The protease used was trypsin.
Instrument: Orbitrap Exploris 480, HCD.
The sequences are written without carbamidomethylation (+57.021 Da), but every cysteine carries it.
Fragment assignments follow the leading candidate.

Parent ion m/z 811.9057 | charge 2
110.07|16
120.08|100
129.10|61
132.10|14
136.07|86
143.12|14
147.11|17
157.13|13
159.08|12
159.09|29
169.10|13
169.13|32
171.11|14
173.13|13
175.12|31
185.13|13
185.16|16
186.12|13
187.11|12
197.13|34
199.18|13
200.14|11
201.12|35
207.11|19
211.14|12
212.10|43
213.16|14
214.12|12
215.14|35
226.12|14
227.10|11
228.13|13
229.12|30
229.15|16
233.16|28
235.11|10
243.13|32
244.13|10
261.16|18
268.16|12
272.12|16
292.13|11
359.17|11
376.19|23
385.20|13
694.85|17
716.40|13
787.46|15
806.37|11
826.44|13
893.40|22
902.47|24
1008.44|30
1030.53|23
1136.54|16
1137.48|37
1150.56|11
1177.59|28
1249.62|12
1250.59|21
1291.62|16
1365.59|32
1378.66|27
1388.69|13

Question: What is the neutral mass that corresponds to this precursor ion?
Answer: 1621.797 Da; that is (m/z − 1.00728) times 2.

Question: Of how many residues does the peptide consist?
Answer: A total of 13 residues.

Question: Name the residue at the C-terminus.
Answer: Residue: arginine (R).

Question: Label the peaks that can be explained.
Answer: {"y1": 175.12, "y5": 716.40, "y7": 902.47, "y8": 1030.53, "y9": 1177.59, "y10": 1291.62, "y11": 1388.69, "y11++": 694.85, "b2": 235.11, "a2": 207.11, "int(PNF)": 359.17, "Imm-F": 120.08, "Imm-Y": 136.07, "Imm-W": 159.09}

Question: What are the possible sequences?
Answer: YAPNFQDAWLLER (0.99)

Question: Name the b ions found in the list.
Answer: b2.